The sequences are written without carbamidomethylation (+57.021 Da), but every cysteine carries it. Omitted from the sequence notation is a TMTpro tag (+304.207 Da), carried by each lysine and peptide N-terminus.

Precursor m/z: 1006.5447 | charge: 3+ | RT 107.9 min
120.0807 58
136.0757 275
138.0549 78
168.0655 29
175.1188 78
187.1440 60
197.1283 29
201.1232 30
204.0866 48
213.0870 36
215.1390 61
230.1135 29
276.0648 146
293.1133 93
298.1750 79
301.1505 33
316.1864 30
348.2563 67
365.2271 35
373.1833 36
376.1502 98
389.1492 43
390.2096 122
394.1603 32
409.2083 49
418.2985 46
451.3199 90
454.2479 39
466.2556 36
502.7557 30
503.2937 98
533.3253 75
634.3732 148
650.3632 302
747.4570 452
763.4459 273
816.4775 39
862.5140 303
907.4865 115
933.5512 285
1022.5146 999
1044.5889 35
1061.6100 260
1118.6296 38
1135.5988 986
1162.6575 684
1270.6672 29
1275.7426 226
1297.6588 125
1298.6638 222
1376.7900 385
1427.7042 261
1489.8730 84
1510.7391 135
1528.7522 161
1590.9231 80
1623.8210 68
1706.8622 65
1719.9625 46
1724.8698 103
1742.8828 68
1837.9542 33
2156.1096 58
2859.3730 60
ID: LDTLCDLYETLTITQAVIFLNTR (uncertain, 50%); or LDTLCDLYETLTITQAVIFINTR (uncertain, 50%)
The I/L forms fit the peaks equally well.
Marked peaks, taking the likeliest candidate: 175.1188 y_1, 390.2096 y_3, 503.2937 y_4, 650.3632 y_5, 763.4459 y_6, 862.5140 y_7, 933.5512 y_8, 1061.6100 y_9, 1162.6575 y_10, 1275.7426 y_11, 1376.7900 y_12, 1489.8730 y_13, 1590.9231 y_14, 1719.9625 y_15, 418.2985 b_1, 533.3253 b_2, 634.3732 b_3, 747.4570 b_4, 907.4865 b_5, 1022.5146 b_6, 1135.5988 b_7, 1298.6638 b_8, 1427.7042 b_9, 1528.7522 b_10, 1742.8828 b_12, 2156.1096 b_16, 373.1833 y_3-NH3, 1044.5889 y_9-NH3, 1510.7391 b_10-H2O, 1623.8210 b_11-H2O, 1724.8698 b_12-H2O, 1837.9542 b_13-H2O, 1270.6672 a_8, 187.1440 internal TL-CO, 197.1283 internal TL-H2O, 215.1390 internal TL, 230.1135 internal TQ, 276.0648 internal CD, 293.1133 internal YE, 298.1750 internal TLT-H2O, 301.1505 internal TQA, 316.1864 internal TLT, 376.1502 internal YET-H2O, 389.1492 internal LCD, 394.1603 internal YET, 120.0807 F immonium, 136.0757 Y immonium

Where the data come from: Material from Rattus norvegicus was analysed. Recorded for this sample: material: hippocampus; time: young adult (8 weeks old at start); tmt mix: ethanol gavage and water gavage rats; fraction: 23. Protease: trypsin. Note that the instrument was Q Exactive HF.